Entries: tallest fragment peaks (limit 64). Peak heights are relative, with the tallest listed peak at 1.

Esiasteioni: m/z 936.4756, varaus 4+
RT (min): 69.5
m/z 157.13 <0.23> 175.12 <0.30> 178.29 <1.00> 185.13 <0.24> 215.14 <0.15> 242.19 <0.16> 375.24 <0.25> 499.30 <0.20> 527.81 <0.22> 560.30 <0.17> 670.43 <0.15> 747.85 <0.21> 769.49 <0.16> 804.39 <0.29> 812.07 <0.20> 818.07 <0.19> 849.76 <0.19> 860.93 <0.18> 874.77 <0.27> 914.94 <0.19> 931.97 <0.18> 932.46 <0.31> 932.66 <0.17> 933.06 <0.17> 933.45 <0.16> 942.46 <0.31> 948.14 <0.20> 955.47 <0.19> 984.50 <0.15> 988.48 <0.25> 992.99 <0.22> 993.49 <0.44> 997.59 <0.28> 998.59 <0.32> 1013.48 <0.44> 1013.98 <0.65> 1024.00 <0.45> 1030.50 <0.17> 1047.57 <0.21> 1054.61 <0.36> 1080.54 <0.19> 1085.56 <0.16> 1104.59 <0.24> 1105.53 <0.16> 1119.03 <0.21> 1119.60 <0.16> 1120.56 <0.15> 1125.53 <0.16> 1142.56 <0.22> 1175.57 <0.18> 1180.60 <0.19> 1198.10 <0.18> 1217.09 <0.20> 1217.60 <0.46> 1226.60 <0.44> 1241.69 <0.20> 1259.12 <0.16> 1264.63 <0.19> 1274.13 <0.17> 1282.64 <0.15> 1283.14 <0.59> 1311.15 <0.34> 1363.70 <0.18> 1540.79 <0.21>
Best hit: NLTALASTEPTQQDLLAFLDDELTPNNQEEQKR - toss-up, 60%; alternatively something unlisted - toss-up, 40%
Neutral mass: 3741.873 Da
Peak assignments:
m/z 157.13 <0.23>[unassigned] 175.12 <0.30>[y1] 178.29 <1.00>[unassigned] 185.13 <0.24>[unassigned] 215.14 <0.15>[unassigned] 242.19 <0.16>[unassigned] 375.24 <0.25>[unassigned] 499.30 <0.20>[unassigned] 527.81 <0.22>[unassigned] 560.30 <0.17>[unassigned] 670.43 <0.15>[unassigned] 747.85 <0.21>[unassigned] 769.49 <0.16>[unassigned] 804.39 <0.29>[unassigned] 812.07 <0.20>[unassigned] 818.07 <0.19>[unassigned] 849.76 <0.19>[unassigned] 860.93 <0.18>[unassigned] 874.77 <0.27>[unassigned] 914.94 <0.19>[y15++] 931.97 <0.18>[p-H2O++++] 932.46 <0.31>[unassigned] 932.66 <0.17>[unassigned] 933.06 <0.17>[unassigned] 933.45 <0.16>[unassigned] 942.46 <0.31>[unassigned] 948.14 <0.20>[y24+++] 955.47 <0.19>[unassigned] 984.50 <0.15>[unassigned] 988.48 <0.25>[y16++] 992.99 <0.22>[unassigned] 993.49 <0.44>[unassigned] 997.59 <0.28>[unassigned] 998.59 <0.32>[unassigned] 1013.48 <0.44>[unassigned] 1013.98 <0.65>[unassigned] 1024.00 <0.45>[y17++] 1030.50 <0.17>[unassigned] 1047.57 <0.21>[unassigned] 1054.61 <0.36>[unassigned] 1080.54 <0.19>[y18++] 1085.56 <0.16>[unassigned] 1104.59 <0.24>[unassigned] 1105.53 <0.16>[unassigned] 1119.03 <0.21>[unassigned] 1119.60 <0.16>[unassigned] 1120.56 <0.15>[unassigned] 1125.53 <0.16>[y9-NH3] 1142.56 <0.22>[y9] 1175.57 <0.18>[unassigned] 1180.60 <0.19>[unassigned] 1198.10 <0.18>[unassigned] 1217.09 <0.20>[unassigned] 1217.60 <0.46>[unassigned] 1226.60 <0.44>[unassigned] 1241.69 <0.20>[unassigned] 1259.12 <0.16>[unassigned] 1264.63 <0.19>[unassigned] 1274.13 <0.17>[unassigned] 1282.64 <0.15>[unassigned] 1283.14 <0.59>[unassigned] 1311.15 <0.34>[unassigned] 1363.70 <0.18>[unassigned] 1540.79 <0.21>[unassigned]

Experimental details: The sample was sourced from Escherichia coli. Whole-cell cross-linking of E. coli, RpoB pull-down, digestion, peptide size-exclusion chromatography fractionation; LC-MS/MS on Orbitrap Fusion Lumos. Sample conditions: fraction: peptide SEC fraction 5. Digestion of the proteins employed trypsin. Spectra were recorded on Orbitrap Fusion Lumos using HCD fragmentation.